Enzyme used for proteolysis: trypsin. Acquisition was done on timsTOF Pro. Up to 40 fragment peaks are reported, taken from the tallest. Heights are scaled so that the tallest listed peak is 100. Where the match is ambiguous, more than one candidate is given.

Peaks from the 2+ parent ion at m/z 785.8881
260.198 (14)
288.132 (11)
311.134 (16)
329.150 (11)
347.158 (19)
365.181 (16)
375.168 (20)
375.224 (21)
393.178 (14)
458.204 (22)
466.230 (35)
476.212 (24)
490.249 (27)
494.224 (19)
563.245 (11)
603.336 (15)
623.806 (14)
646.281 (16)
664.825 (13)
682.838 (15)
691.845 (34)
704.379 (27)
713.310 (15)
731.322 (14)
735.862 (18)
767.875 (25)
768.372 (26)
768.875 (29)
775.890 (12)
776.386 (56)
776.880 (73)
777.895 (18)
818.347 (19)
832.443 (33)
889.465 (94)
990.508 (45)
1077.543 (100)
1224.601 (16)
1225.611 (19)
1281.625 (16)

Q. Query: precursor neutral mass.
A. 1569.762 Da, found by subtracting 1.00728 from the m/z and multiplying the difference by 2.

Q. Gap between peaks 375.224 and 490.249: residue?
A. The separation is 115.025, consistent with aspartate (D) at residue mass 115.027.

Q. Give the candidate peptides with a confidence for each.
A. TSTGFSTGGATLDDIK, very strong, 99%

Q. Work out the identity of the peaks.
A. y2 260.198 | b4-18 329.150 | b4 347.158 | y3 375.224 | int. STGF 393.178 | a5 466.230 | b5-18 476.212 | y4 490.249 | b5 494.224 | b6-18 563.245 | y5 603.336 | y14-18^2+ 682.838 | y14^2+ 691.845 | y6 704.379 | prec-18^2+ 776.880 | y8 832.443 | y9 889.465 | y10 990.508 | y11 1077.543 | y12 1224.601 | y12 iso1 1225.611 | y13 1281.625

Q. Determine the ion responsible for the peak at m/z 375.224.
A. The signal at m/z 375.224 corresponds to y3, namely the last 3 residues (DIK), charge 1+.

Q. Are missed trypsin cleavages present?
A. Zero.

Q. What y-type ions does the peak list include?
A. y2, y3, y4, y5, y6, y8, y9, y10, y11, y12, y13 and y14.

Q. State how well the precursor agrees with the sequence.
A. theoretical_mz=785.8834; error=+6.0 ppm.